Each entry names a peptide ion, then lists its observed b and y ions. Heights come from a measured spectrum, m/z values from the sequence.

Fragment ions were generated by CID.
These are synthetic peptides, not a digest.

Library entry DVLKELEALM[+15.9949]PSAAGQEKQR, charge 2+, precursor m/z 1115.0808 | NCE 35
328.1867  1 <b3>
431.2725  3 <y3>
456.2816  1 <b4>
536.2807  1 <y10²⁺>
560.3151  2 <y4>
585.3243  4 <b5>
628.3337  1 <b11²⁺>
666.3405  2 <y12²⁺>
688.3737  1 <y5>
698.4083  4 <b6>
707.3683  1 <b13²⁺>
745.3951  8 <y6>
766.3803  1 <y14²⁺>
771.3976  1 <b15²⁺>
816.4323  8 <y7>
822.9223  1 <y15²⁺>
827.4509  6 <b7>
835.4269  1 <b16²⁺>
887.4436  6 <y16²⁺>
887.4694  6 <y8>
898.4880  5 <b8>
899.9482  2 <b17²⁺>
951.4911  4 <y17²⁺>
974.5014  4 <y9>
1008.0331  4 <y18²⁺>
1011.5721  15 <b9>
1057.5674  12 <y19²⁺>
1071.5542  100 <y10>

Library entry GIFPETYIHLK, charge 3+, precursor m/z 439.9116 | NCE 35
147.1128  1 <y1>
171.1128  5 <b2>
199.1315  1 <y3²⁺>
260.1969  1 <y2>
318.1812  2 <b3>
337.2052  1 <y5²⁺>
387.7291  1 <y6²⁺>
397.2558  1 <y3>
415.2340  1 <b4>
452.2504  1 <y7²⁺>
500.7767  14 <y8²⁺>
510.3398  1 <y4>
544.2766  1 <b5>
574.3110  100 <y9²⁺>
630.8530  1 <y10²⁺>
645.3243  1 <b6>
673.4032  1 <y5>
774.4509  1 <y6>
808.3876  1 <b7>
903.4935  1 <y7>

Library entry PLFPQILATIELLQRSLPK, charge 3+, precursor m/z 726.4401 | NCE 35
211.1441  3 <b2>
244.1656  4 <y2>
357.2496  2 <y3>
358.2125  7 <b3>
364.7243  1 <y6²⁺>
421.2664  2 <y7²⁺>
444.2816  2 <y4>
455.2653  8 <b4>
542.3297  3 <y9²⁺>
583.3239  2 <b5>
600.3828  1 <y5>
649.3956  5 <y11²⁺>
696.4079  4 <b6>
728.4413  1 <y6>
741.4561  1 <y13²⁺>
797.9982  3 <y14²⁺>
809.4920  1 <b7>
841.5254  1 <y7>
867.5193  2 <b15²⁺>
880.5291  2 <b8>
910.5538  100 <y16²⁺>
911.0353  100 <b16²⁺>
954.6095  2 <y8>
967.5773  3 <b17²⁺>
981.5768  2 <b9>
1040.6301  7 <y18²⁺>
1094.6609  1 <b10>
1196.7361  1 <y10>
1223.7035  1 <b11>
1297.7838  1 <y11>
1368.8209  1 <y12>
1577.9302  1 <b14>

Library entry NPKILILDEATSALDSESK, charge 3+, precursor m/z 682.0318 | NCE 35
212.1030  1 <b2>
227.1446  2 <b4²⁺>
234.1448  14 <y2>
283.1268  1 <y5²⁺>
340.1979  5 <b3>
340.2287  5 <b6²⁺>
363.1874  7 <y3>
375.1874  1 <y7²⁺>
396.7707  2 <b7²⁺>
418.7034  4 <y8²⁺>
450.2195  55 <y4>
453.2820  5 <b4>
454.2842  11 <b8²⁺>
469.2273  11 <y9²⁺>
504.7458  11 <y10²⁺>
518.8055  34 <b9²⁺>
554.3240  58 <b10²⁺>
565.2464  92 <y5>
566.3661  38 <b5>
569.2672  12 <y11²⁺>
604.8479  40 <b11²⁺>
648.3639  44 <b12²⁺>
678.3304  3 <y6>
679.4501  3 <b6>
683.3226  1 <y13²⁺>
683.8824  1 <b13²⁺>
740.4245  100 <b14²⁺>
749.3676  63 <y7>
792.5342  22 <b7>
796.4067  4 <y15²⁺>
797.9380  59 <b15²⁺>
836.3996  63 <y8>
907.5612  18 <b8>
916.9962  4 <y17²⁺>
937.4473  41 <y9>
949.4913  33 <b18²⁺>
965.5226  3 <y18²⁺>
1008.4844  10 <y10>
1036.6038  10 <b9>
1107.6409  7 <b10>
1137.5270  4 <y11>
1208.6885  1 <b11>
1252.5540  2 <y12>
1295.7206  1 <b12>
1365.6379  1 <y13>
1366.7577  1 <b13>
1478.7220  1 <y14>

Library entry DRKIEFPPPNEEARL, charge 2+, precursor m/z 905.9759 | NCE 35
272.1353  1 <b2>
288.2030  1 <y2>
359.2401  6 <y3>
400.2303  2 <b3>
463.2405  1 <y8²⁺>
488.2827  3 <y4>
492.2691  1 <b8²⁺>
511.7669  1 <y9²⁺>
513.3143  2 <b4>
585.3011  1 <y10²⁺>
617.3253  1 <y5>
642.3569  9 <b5>
662.3383  2 <b11²⁺>
706.3644  1 <y12²⁺>
726.8595  5 <b12²⁺>
731.3682  1 <y6>
762.3781  3 <b13²⁺>
770.4119  1 <y13²⁺>
789.4254  10 <b6>
828.4210  2 <y7>
840.4286  29 <b14²⁺>
848.4625  100 <y14²⁺>
886.4781  2 <b7>
925.4738  3 <y8>
983.5309  2 <b8>
1022.5266  19 <y9>
1080.5836  1 <b9>
1169.5950  14 <y10>
1194.6266  3 <b10>
1298.6376  3 <y11>
1323.6692  4 <b11>
1411.7216  3 <y12>
1452.7118  8 <b12>
1523.7489  1 <b13>
1539.8165  4 <y13>

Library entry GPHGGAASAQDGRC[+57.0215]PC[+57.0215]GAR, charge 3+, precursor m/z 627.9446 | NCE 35
246.1561  1 <y2>
292.1404  4 <b3>
303.1775  1 <y3>
318.1484  1 <b8²⁺>
349.1619  2 <b4>
360.6494  1 <y6²⁺>
406.1833  1 <b5>
417.6963  1 <b10²⁺>
467.2107  27 <y8²⁺>
475.2097  1 <b11²⁺>
477.2205  2 <b6>
524.7242  1 <y9²⁺>
548.2576  2 <b7>
560.2609  2 <y5>
588.7535  1 <y10²⁺>
635.2896  1 <b8>
661.7864  1 <b14²⁺>
667.7880  5 <y12²⁺>
703.3066  12 <y13²⁺>
706.3267  1 <b9>
720.2916  3 <y6>
738.8252  8 <y14²⁺>
767.3359  28 <y15²⁺>
790.3281  1 <b16²⁺>
795.8466  100 <y16²⁺>
818.8388  1 <b17²⁺>
834.3853  1 <b10>
854.3574  1 <b18²⁺>
864.3761  24 <y17²⁺>
876.3927  1 <y7>
933.4142  2 <y8>
949.4122  7 <b11>
1006.4337  1 <b12>

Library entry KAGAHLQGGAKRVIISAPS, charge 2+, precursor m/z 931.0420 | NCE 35
274.1397  1 <y3>
328.1979  1 <b4>
361.1718  1 <y4>
446.2434  1 <b10²⁺>
465.2568  2 <b5>
474.2558  1 <y5>
485.8058  1 <y9²⁺>
510.2909  1 <b11²⁺>
521.3244  1 <y10²⁺>
549.8351  1 <y11²⁺>
578.3409  4 <b6>
578.3458  4 <y12²⁺>
587.3399  1 <y6>
588.3414  1 <b12²⁺>
637.8757  1 <b13²⁺>
642.3751  1 <y13²⁺>
686.4083  2 <y7>
694.4177  6 <b14²⁺>
706.3995  4 <b7>
750.9597  30 <b15²⁺>
763.4210  2 <b8>
767.4467  2 <y15²⁺>
794.4757  11 <b16²⁺>
802.9652  1 <y16²⁺>
829.9943  100 <b17²⁺>
831.4759  8 <y17²⁺>
842.5094  4 <y8>
866.9945  8 <y18²⁺>
878.5207  10 <b18²⁺>
891.4796  4 <b10>
970.6044  2 <y9>
1019.5745  2 <b11>
1041.6415  1 <y10>
1098.6630  2 <y11>
1155.6844  9 <y12>
1175.6757  2 <b12>
1274.7440  1 <b13>
1283.7430  6 <y13>
1387.8281  2 <b14>
1396.8270  5 <y14>
1500.9121  1 <b15>
1533.8860  2 <y15>
1587.9442  1 <b16>
1604.9231  1 <y16>
1658.9813  1 <b17>
1661.9446  1 <y17>
1732.9817  1 <y18>

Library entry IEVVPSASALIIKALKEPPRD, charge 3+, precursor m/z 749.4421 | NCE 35
242.6293  1 <y4²⁺>
243.1339  5 <b2>
290.1459  1 <y2>
307.1506  1 <y5²⁺>
342.2024  7 <b3>
371.1981  1 <y6²⁺>
387.1987  1 <y3>
441.2708  4 <b4>
463.2587  1 <y8²⁺>
484.2514  2 <y4>
527.3062  1 <y9²⁺>
538.3235  1 <b5>
583.8482  1 <y10²⁺>
613.2940  1 <y5>
625.3555  1 <b6>
640.3903  1 <y11²⁺>
696.3926  1 <b7>
696.9267  1 <b14²⁺>
696.9323  1 <y12²⁺>
732.4509  1 <y13²⁺>
741.3890  1 <y6>
753.4687  1 <b15²⁺>
775.9669  1 <y14²⁺>
783.4247  1 <b8>
811.4854  1 <y15²⁺>
817.5162  1 <b16²⁺>
854.4618  1 <b9>
854.4730  1 <y7>
855.0015  2 <y16²⁺>
882.0375  1 <b17²⁺>
903.5278  100 <y17²⁺>
925.5101  1 <y8>
930.5638  1 <b18²⁺>
953.0620  16 <y18²⁺>
967.5459  1 <b10>
1002.5963  34 <y19²⁺>
1053.6051  1 <y9>
1057.1407  1 <b20²⁺>
1067.1176  3 <y20²⁺>
1080.6299  1 <b11>
1166.6892  1 <y10>
1193.7140  1 <b12>
1279.7732  1 <y11>
1321.8090  1 <b13>
1392.8461  1 <b14>
1392.8573  1 <y12>
1463.8944  1 <y13>
1505.9302  1 <b15>
1550.9265  1 <y14>
1708.9956  1 <y16>